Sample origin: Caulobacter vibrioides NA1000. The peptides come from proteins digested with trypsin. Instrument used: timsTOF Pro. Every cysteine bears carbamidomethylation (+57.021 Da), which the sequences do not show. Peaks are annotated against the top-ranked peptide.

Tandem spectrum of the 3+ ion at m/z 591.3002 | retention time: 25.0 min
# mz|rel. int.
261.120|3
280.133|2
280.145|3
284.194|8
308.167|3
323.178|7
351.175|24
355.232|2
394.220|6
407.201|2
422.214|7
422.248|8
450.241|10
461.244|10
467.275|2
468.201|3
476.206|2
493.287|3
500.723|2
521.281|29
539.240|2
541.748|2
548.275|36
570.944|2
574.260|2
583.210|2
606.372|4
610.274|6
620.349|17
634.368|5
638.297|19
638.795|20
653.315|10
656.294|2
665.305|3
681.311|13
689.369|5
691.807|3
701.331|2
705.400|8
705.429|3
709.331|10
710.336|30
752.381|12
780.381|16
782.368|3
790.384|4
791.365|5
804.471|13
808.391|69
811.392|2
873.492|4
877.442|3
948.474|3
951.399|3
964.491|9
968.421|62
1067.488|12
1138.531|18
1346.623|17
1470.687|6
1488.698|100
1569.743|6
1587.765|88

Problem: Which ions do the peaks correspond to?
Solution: y4 461.244 | y5 548.275 | y7 808.391 | y8 968.421 | y9 1067.488 | y10 1138.531 | y11 2+ 638.297 | y12 1346.623 | y13 2+ 709.331 | y14 1488.698 | y15 1587.765 | b3 284.194 | b4 355.232 | b7 634.368 | b8 705.400 | b9 804.471 | b10 964.491 | y7-H2O 790.384 | y7-NH3 791.365 | y8-NH3 951.399 | y8-NH3 2+ 476.206 | y12-NH3 2+ 665.305 | y14-H2O 1470.687 | y15-H2O 1569.743 | a7 606.372 | internal PY 261.120 | internal AAAH 351.175 | internal HAVC 468.201 | y11 2+ 13C 638.795

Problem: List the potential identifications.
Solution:
* ALVAAAHAVCPYSNATR (prob. 99%)